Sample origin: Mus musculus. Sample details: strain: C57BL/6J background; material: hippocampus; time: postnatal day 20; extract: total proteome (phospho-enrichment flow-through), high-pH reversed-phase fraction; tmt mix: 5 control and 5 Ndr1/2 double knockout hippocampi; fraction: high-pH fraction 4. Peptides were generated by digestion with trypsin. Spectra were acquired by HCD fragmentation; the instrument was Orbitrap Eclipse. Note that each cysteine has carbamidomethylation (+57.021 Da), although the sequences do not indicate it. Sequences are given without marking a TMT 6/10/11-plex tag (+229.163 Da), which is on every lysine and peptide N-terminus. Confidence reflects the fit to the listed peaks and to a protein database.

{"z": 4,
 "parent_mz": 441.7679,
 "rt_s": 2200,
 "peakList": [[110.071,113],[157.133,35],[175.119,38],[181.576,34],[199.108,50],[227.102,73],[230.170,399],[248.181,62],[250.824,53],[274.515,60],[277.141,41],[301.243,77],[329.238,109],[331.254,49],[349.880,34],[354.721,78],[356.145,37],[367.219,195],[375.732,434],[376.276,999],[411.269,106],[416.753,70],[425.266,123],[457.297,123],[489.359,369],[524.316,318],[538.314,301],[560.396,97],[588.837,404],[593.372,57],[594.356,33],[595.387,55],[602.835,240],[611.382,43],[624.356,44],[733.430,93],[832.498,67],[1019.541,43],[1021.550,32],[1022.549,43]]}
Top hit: VQHRVPEEALK
Confidence: 0.99
PTMs: only the fixed ones; Theoretical neutral mass: 1763.0459 Da; Mass error: -2.0 ppm; Share of listed intensity explained: 72%; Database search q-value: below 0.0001; Source protein: Centrosomal protein of 170 kDa protein B (Cep170b, Q80U49); Measured neutral mass: 1763.042 Da; Order taken from the database: P6-E7
Identified fragments:
ion	m/z
y(1)	376.276
y(2)	489.359
y(3)	560.396
b(1)	329.238
b(2)	457.297
b(3)	594.356
b(4) 2+	375.732
b(4) 3+	250.824
b(5) 2+	425.266
b(7) 2+	538.314
b(8) 2+	602.835
b(4)-NH3	733.430
b(4)-NH3 2+	367.219
b(5)-NH3	832.498
b(5)-NH3 2+	416.753
a(1)	301.243
internal PE-CO	199.108
internal PE	227.102
internal PEE	356.145
immonium H	110.071
intact tag	230.170